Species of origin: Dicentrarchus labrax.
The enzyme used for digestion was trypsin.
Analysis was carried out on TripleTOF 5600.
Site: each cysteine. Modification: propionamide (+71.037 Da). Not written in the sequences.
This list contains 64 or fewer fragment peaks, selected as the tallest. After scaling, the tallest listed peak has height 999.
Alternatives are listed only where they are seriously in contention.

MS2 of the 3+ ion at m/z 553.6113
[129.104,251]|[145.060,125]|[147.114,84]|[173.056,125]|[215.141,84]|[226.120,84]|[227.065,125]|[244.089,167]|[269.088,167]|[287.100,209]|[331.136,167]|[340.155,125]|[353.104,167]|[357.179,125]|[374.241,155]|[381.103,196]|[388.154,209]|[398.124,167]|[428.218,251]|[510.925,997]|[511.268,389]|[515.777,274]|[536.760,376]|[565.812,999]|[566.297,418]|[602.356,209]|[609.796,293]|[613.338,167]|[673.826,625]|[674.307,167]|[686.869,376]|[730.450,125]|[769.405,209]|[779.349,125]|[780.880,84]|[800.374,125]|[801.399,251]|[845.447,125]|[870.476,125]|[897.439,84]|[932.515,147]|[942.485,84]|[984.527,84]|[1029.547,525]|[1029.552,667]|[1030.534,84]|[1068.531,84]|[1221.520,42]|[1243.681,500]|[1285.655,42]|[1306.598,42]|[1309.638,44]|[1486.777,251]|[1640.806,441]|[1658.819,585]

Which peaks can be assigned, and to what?
y1 147.114, y3 374.241, y5 602.356, y6 730.450, y8 932.515, y9 1029.552, y10²⁺ 565.812, y11 1243.681, y12²⁺ 686.869, y13 1486.777, y14²⁺ 801.399, b2 173.056, b3 287.100, y1-H2O 129.104, y11-H2O²⁺ 613.338, b3-H2O 269.088, b4-H2O 398.124, a2 145.060, precursor 1658.819, int NEL 357.179, int PSDK 428.218

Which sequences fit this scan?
{"GDNELTPSDKVEINK": "firm"}

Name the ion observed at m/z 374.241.
m/z 374.241 = y3; the last 3 residues (INK), charge 1+.